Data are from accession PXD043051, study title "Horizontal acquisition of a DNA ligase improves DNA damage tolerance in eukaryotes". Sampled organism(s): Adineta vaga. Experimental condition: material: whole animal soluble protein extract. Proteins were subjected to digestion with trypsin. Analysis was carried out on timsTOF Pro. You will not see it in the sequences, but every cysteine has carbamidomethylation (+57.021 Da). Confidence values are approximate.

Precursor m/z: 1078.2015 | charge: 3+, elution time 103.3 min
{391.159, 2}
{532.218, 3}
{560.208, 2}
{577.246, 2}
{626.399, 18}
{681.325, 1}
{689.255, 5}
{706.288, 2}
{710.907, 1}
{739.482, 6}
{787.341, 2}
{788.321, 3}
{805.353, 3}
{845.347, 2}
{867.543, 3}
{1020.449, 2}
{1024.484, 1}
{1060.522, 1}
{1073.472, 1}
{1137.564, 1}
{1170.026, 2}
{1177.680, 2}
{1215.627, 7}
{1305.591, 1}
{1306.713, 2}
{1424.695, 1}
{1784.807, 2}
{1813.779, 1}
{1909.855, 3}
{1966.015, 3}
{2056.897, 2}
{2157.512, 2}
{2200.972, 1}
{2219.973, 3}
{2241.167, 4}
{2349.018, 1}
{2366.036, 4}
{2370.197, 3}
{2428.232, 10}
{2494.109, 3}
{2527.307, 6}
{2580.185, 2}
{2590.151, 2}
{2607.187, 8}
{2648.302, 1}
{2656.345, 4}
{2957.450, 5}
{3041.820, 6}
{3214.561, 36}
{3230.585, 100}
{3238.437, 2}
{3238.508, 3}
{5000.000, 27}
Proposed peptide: QFDWEVGEYLFHDFIEYFQLPQIIR
Probability correct: 50%
Close rivals: QFDWEVGEYIFHDFIEYFQLPQIIR (50%)
I/L variants: identical fragment masses.
Observed mass: 3231.583 Da
Interpreted peaks, assuming the first: 391.159 b3, 560.208 b4-NH3, 577.246 b4, 626.399 y5, 689.255 b5-NH3, 706.288 b5, 739.482 y6, 787.341 b6-H2O, 788.321 b6-NH3, 805.353 b6, 845.347 b7-NH3, 867.543 y7, 1177.680 y9, 1306.713 y10, 1813.779 b14, 1909.855 b15-NH3, 1966.015 y15, 2200.972 b17-H2O, 2349.018 b18-NH3, 2366.036 b18, 2428.232 y19, 2494.109 b19, 2527.307 y20, 2590.151 b20-NH3, 2607.187 b20, 2656.345 y21, 2957.450 y23